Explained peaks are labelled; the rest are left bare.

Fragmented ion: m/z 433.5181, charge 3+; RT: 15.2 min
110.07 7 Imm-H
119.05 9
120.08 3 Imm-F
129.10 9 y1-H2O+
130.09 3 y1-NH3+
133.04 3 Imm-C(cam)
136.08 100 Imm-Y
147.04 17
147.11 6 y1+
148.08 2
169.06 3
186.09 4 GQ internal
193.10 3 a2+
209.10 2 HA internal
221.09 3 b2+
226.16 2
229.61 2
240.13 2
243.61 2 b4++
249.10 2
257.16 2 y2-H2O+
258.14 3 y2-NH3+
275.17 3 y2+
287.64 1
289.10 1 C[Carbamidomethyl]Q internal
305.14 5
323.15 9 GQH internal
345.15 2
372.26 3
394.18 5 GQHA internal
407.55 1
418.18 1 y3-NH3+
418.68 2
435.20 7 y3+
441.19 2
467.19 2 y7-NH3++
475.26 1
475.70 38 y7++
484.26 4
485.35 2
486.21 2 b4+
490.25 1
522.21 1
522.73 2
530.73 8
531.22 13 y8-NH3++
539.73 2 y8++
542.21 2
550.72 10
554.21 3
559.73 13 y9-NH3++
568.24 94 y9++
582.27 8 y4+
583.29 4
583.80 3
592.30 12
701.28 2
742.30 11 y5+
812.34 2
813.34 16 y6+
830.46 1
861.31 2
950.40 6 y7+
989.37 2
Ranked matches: {"YGQHAC[Carbamidomethyl]FC[Carbamidomethyl]QK": "99%"}
Modifications: carbamidomethylation on C6 and carbamidomethylation on C8; Formula: C55H79N17O16S2; Monoisotopic mass: 1297.5332 Da; Error: -0.6 ppm; Cleavages seen: 9 of 9

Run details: Recorded for this sample: run type: standard. These are HCD spectra. The sample consists of synthetic peptides.